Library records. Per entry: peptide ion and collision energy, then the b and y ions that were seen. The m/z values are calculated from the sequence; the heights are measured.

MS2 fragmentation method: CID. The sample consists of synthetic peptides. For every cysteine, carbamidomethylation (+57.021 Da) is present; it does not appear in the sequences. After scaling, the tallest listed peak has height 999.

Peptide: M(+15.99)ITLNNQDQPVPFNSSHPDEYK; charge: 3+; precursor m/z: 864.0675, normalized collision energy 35
mz 261.13 intensity 40 [b2], mz 310.18 intensity 10 [y2], mz 362.17 intensity 50 [b3],
mz 394.68 intensity 30 [y6^2], mz 439.22 intensity 20 [y3], mz 475.26 intensity 20 [b4],
mz 538.74 intensity 50 [y9^2], mz 554.25 intensity 10 [y4], mz 589.30 intensity 40 [b5],
mz 651.30 intensity 90 [y5], mz 660.80 intensity 999 [y11^2], mz 703.34 intensity 20 [b6],
mz 758.86 intensity 240 [y13^2], mz 788.36 intensity 40 [y6], mz 822.89 intensity 110 [y14^2],
mz 880.40 intensity 40 [y15^2], mz 944.43 intensity 20 [y16^2], mz 946.43 intensity 50 [b8],
mz 962.42 intensity 20 [y8], mz 970.45 intensity 30 [b17^2], mz 1001.45 intensity 110 [y17^2],
mz 1058.47 intensity 390 [y18^2], mz 1074.49 intensity 100 [b9], mz 1076.46 intensity 50 [y9],
mz 1115.01 intensity 250 [y19^2], mz 1141.01 intensity 20 [b20^2], mz 1165.54 intensity 939 [y20^2],
mz 1222.54 intensity 50 [b21^2], mz 1223.53 intensity 30 [y10], mz 1270.61 intensity 180 [b11],
mz 1320.59 intensity 220 [y11]

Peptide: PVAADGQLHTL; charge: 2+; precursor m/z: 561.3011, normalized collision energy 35
mz 197.13 intensity 324 [b2], mz 233.15 intensity 42 [y2], mz 268.17 intensity 239 [b3],
mz 339.20 intensity 113 [b4], mz 370.21 intensity 98 [y3], mz 445.23 intensity 310 [b9^2],
mz 454.23 intensity 295 [b5], mz 463.24 intensity 28 [y9^2], mz 483.29 intensity 70 [y4],
mz 495.75 intensity 591 [b10^2], mz 511.25 intensity 28 [b6], mz 512.77 intensity 14 [y10^2],
mz 611.35 intensity 28 [y5], mz 639.31 intensity 56 [b7], mz 668.37 intensity 295 [y6],
mz 752.39 intensity 70 [b8], mz 783.40 intensity 267 [y7], mz 854.44 intensity 253 [y8],
mz 889.45 intensity 113 [b9], mz 925.47 intensity 999 [y9], mz 1024.54 intensity 56 [y10]

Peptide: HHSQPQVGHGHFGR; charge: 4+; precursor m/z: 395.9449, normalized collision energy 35
mz 172.76 intensity 10 [y4^3], mz 181.58 intensity 40 [b3^2], mz 190.11 intensity 60 [y3^2],
mz 232.14 intensity 90 [y2], mz 245.61 intensity 150 [b4^2], mz 258.64 intensity 30 [y4^2],
mz 272.14 intensity 30 [b7^3], mz 275.13 intensity 100 [b2], mz 287.15 intensity 30 [y5^2],
mz 289.48 intensity 20 [y8^3], mz 294.14 intensity 30 [b5^2], mz 355.68 intensity 50 [y6^2],
mz 358.17 intensity 100 [b6^2], mz 362.16 intensity 20 [b3], mz 364.52 intensity 999 [y10^3],
mz 379.21 intensity 40 [y3], mz 384.19 intensity 200 [y7^2], mz 401.52 intensity 20 [b11^3],
mz 407.70 intensity 30 [b7^2], mz 433.72 intensity 410 [y8^2], mz 436.21 intensity 20 [b8^2],
mz 481.90 intensity 40 [y13^3], mz 490.22 intensity 280 [b4], mz 497.75 intensity 50 [y9^2],
mz 516.27 intensity 10 [y4], mz 546.28 intensity 549 [y10^2], mz 573.29 intensity 10 [y5],
mz 601.78 intensity 20 [b11^2]

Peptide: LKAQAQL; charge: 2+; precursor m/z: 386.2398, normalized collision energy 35
mz 132.10 intensity 340 [y1], mz 242.19 intensity 350 [b2], mz 256.66 intensity 10 [b5^2],
mz 260.16 intensity 90 [y2], mz 313.22 intensity 40 [b3], mz 320.69 intensity 310 [b6^2],
mz 329.70 intensity 80 [y6^2], mz 331.20 intensity 230 [y3], mz 441.28 intensity 200 [b4],
mz 459.26 intensity 30 [y4], mz 512.32 intensity 160 [b5], mz 530.29 intensity 430 [y5],
mz 640.38 intensity 999 [b6], mz 658.39 intensity 50 [y6]

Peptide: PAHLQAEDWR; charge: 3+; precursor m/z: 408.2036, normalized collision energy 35
mz 169.10 intensity 10 [b2], mz 175.12 intensity 30 [y1], mz 274.15 intensity 250 [b5^2],
mz 303.14 intensity 10 [y4^2], mz 306.16 intensity 90 [b3], mz 309.67 intensity 70 [b6^2],
mz 338.66 intensity 50 [y5^2], mz 361.20 intensity 889 [y2], mz 374.19 intensity 150 [b7^2],
mz 402.69 intensity 220 [y6^2], mz 419.24 intensity 70 [b4], mz 431.71 intensity 999 [b8^2],
mz 459.23 intensity 40 [y7^2], mz 476.23 intensity 140 [y3], mz 547.30 intensity 120 [b5],
mz 563.28 intensity 70 [y9^2], mz 605.27 intensity 100 [y4], mz 618.34 intensity 40 [b6],
mz 676.30 intensity 230 [y5]

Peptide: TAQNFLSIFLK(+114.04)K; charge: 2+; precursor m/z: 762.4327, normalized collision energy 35
mz 301.15 intensity 30 [b3], mz 389.25 intensity 260 [y2], mz 415.19 intensity 60 [b4],
mz 481.81 intensity 10 [y7^2], mz 502.33 intensity 320 [y3], mz 555.34 intensity 30 [y8^2],
mz 562.26 intensity 220 [b5], mz 612.36 intensity 40 [y9^2], mz 649.40 intensity 859 [y4],
mz 675.35 intensity 130 [b6], mz 676.39 intensity 330 [y10^2], mz 689.38 intensity 10 [b11^2],
mz 711.91 intensity 100 [y11^2], mz 849.52 intensity 999 [y6], mz 875.46 intensity 60 [b8],
mz 962.60 intensity 869 [y7], mz 1022.53 intensity 70 [b9], mz 1109.67 intensity 280 [y8],
mz 1135.61 intensity 50 [b10], mz 1223.71 intensity 310 [y9], mz 1351.77 intensity 30 [y10],
mz 1377.75 intensity 130 [b11]

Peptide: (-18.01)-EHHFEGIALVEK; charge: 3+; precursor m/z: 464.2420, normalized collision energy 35
mz 147.11 intensity 20 [y1], mz 244.66 intensity 40 [y4^2], mz 249.10 intensity 20 [b2],
mz 276.16 intensity 60 [y2], mz 280.18 intensity 100 [y5^2], mz 331.64 intensity 240 [b5^2],
mz 336.72 intensity 40 [y6^2], mz 360.15 intensity 310 [b6^2], mz 365.23 intensity 10 [y7^2],
mz 375.22 intensity 280 [y3], mz 386.16 intensity 80 [b3], mz 416.69 intensity 220 [b7^2],
mz 452.21 intensity 200 [b8^2], mz 488.31 intensity 340 [y4], mz 503.28 intensity 30 [y9^2],
mz 508.75 intensity 50 [b9^2], mz 533.23 intensity 50 [b4], mz 559.34 intensity 999 [y5],
mz 571.81 intensity 40 [y10^2], mz 640.34 intensity 50 [y11^2], mz 662.27 intensity 100 [b5],
mz 672.43 intensity 70 [y6], mz 719.29 intensity 400 [b6], mz 729.45 intensity 180 [y7],
mz 832.37 intensity 170 [b7], mz 903.41 intensity 100 [b8], mz 1016.49 intensity 20 [b9]

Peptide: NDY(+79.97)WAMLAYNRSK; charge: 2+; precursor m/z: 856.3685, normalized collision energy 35
mz 390.25 intensity 40 [y3], mz 473.11 intensity 240 [b3], mz 504.29 intensity 220 [y4],
mz 527.28 intensity 40 [y9^2], mz 620.32 intensity 20 [y10^2], mz 659.19 intensity 120 [b4],
mz 667.35 intensity 659 [y5], mz 730.22 intensity 270 [b5], mz 738.39 intensity 999 [y6],
mz 739.80 intensity 180 [b11^2], mz 741.83 intensity 529 [y11^2], mz 783.32 intensity 10 [b12^2],
mz 799.35 intensity 140 [y12^2], mz 851.47 intensity 20 [y7], mz 861.26 intensity 50 [b6],
mz 974.35 intensity 150 [b7], mz 982.51 intensity 430 [y8], mz 1045.38 intensity 130 [b8],
mz 1053.55 intensity 290 [y9], mz 1208.45 intensity 50 [b9], mz 1239.63 intensity 160 [y10],
mz 1478.59 intensity 60 [b11], mz 1565.62 intensity 10 [b12]

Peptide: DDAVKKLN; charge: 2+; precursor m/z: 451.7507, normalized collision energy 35
mz 133.06 intensity 50 [y1], mz 231.06 intensity 200 [b2], mz 246.14 intensity 100 [y2],
mz 301.21 intensity 75 [y5^2], mz 302.10 intensity 350 [b3], mz 336.72 intensity 999 [y6^2],
mz 374.24 intensity 325 [y3], mz 385.72 intensity 375 [b7^2], mz 394.24 intensity 974 [y7^2],
mz 401.17 intensity 150 [b4], mz 502.33 intensity 425 [y4], mz 529.26 intensity 50 [b5],
mz 601.40 intensity 200 [y5], mz 657.36 intensity 75 [b6], mz 672.44 intensity 100 [y6],
mz 770.44 intensity 225 [b7]

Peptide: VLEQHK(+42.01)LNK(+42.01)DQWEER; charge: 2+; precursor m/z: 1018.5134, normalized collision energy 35
mz 304.16 intensity 50 [y2], mz 342.20 intensity 20 [b3], mz 433.20 intensity 120 [y3],
mz 445.76 intensity 20 [b7^2], mz 470.26 intensity 40 [b4], mz 587.83 intensity 40 [b9^2],
mz 607.32 intensity 220 [b5], mz 619.28 intensity 210 [y4], mz 645.35 intensity 30 [b10^2],
mz 709.38 intensity 20 [b11^2], mz 715.36 intensity 50 [y10^2], mz 747.34 intensity 779 [y5],
mz 777.43 intensity 529 [b6], mz 783.89 intensity 400 [y11^2], mz 802.41 intensity 20 [b12^2],
mz 847.92 intensity 30 [y12^2], mz 862.37 intensity 370 [y6], mz 866.94 intensity 30 [b13^2],
mz 890.51 intensity 589 [b7], mz 912.44 intensity 180 [y13^2], mz 931.46 intensity 50 [b14^2],
mz 968.98 intensity 150 [y14^2], mz 1004.55 intensity 180 [b8], mz 1032.47 intensity 220 [y7],
mz 1146.52 intensity 899 [y8], mz 1174.66 intensity 290 [b9], mz 1259.60 intensity 999 [y9],
mz 1289.68 intensity 619 [b10], mz 1417.74 intensity 150 [b11], mz 1429.71 intensity 749 [y10],
mz 1566.77 intensity 140 [y11], mz 1603.82 intensity 100 [b12], mz 1694.82 intensity 30 [y12],
mz 1732.87 intensity 110 [b13], mz 1861.91 intensity 160 [b14]

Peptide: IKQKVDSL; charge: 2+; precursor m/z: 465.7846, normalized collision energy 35
mz 219.13 intensity 140 [y2], mz 242.19 intensity 240 [b2], mz 334.16 intensity 30 [y3],
mz 356.72 intensity 90 [b6^2], mz 370.24 intensity 110 [b3], mz 400.24 intensity 170 [b7^2],
mz 409.24 intensity 829 [y7^2], mz 433.23 intensity 40 [y4], mz 498.34 intensity 60 [b4],
mz 561.32 intensity 180 [y5], mz 597.41 intensity 80 [b5], mz 689.38 intensity 999 [y6],
mz 712.44 intensity 180 [b6], mz 799.47 intensity 50 [b7], mz 817.48 intensity 90 [y7]